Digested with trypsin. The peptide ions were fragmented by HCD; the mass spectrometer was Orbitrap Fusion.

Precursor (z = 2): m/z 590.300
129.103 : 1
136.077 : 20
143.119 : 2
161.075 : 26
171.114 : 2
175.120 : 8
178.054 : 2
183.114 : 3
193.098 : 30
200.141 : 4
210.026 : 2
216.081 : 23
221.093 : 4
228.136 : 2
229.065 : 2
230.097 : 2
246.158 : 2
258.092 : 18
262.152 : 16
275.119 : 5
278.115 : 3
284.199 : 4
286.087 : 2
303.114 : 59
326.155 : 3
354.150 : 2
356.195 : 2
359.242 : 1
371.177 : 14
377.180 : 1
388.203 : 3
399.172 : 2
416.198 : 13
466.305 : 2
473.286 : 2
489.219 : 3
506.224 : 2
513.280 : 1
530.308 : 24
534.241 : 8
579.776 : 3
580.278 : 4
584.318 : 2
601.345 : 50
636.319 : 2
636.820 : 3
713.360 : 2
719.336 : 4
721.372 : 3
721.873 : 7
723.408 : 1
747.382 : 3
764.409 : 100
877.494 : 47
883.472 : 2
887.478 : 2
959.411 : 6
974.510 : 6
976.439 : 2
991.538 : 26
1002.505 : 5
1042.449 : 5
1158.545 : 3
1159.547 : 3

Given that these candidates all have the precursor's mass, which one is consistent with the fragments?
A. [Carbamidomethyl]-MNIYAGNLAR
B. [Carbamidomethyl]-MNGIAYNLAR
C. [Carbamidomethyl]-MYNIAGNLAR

The peptide is [Carbamidomethyl]-MNIYAGNLAR (A).

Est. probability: 85%
Identified fragments: {"136.077": "imm(Y)", "161.075": "a1", "175.120": "y1", "200.141": "internal NI-CO", "228.136": "internal NI", "246.158": "y2", "275.119": "a2", "286.087": "b2-NH3", "303.114": "b2", "356.195": "internal AGNL", "359.242": "y3", "388.203": "a3", "399.172": "b3-NH3", "416.198": "b3", "473.286": "y4", "513.280": "y5-NH3", "530.308": "y5", "584.318": "y6-NH3", "601.345": "y6", "747.382": "y7-NH3", "764.409": "y7", "877.494": "y8", "974.510": "y9-NH3", "991.538": "y9"}